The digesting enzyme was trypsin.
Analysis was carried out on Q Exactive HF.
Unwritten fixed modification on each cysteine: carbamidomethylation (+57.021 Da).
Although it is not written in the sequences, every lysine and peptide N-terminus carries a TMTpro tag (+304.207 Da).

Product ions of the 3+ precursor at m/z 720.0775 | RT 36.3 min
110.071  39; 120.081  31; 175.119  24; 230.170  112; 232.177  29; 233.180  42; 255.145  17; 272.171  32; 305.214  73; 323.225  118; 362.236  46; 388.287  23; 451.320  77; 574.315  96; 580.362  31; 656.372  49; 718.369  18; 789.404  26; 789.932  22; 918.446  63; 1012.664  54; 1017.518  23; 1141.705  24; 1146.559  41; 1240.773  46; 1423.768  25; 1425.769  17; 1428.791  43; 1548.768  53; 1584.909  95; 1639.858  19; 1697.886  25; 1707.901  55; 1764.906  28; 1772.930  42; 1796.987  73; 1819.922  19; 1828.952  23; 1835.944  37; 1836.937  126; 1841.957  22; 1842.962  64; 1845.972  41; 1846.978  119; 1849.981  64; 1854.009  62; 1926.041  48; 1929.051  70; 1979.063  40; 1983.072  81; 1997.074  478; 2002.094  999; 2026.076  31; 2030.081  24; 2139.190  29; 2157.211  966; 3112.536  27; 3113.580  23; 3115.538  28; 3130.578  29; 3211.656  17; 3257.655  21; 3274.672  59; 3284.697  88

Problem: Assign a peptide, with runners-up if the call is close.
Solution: GPDSGAEVEKEK (high, 99%)

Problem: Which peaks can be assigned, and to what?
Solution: 451.320 (y1 +K), 580.362 (y2 +E), 1012.664 (y3 +K), 1141.705 (y4 +E), 1240.773 (y5 +V), 1584.909 (y9), 1796.987 (y11 +PD), 362.236 (b1 +G), 574.315 (b3 +PD), 718.369 (b5 +SG), 789.404 (b6 +A), 918.446 (b7 +E), 1017.518 (b8 +V), 1146.559 (b9 +E), 789.932 (b10++ +K), 1707.901 (b11 +E), 305.214 (intact tag)

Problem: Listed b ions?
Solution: b1, b3, b5, b6, b7, b8, b9, b10 and b11.

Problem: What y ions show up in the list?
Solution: y1, y2, y3, y4, y5, y9 and y11.

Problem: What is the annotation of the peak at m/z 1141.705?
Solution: The ion y4 accounts for m/z 1141.705: the last 4 residues (EKEK), charge 1+.

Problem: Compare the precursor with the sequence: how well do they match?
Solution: That is an error of +0.4 ppm, since the calculated m/z is 720.0772.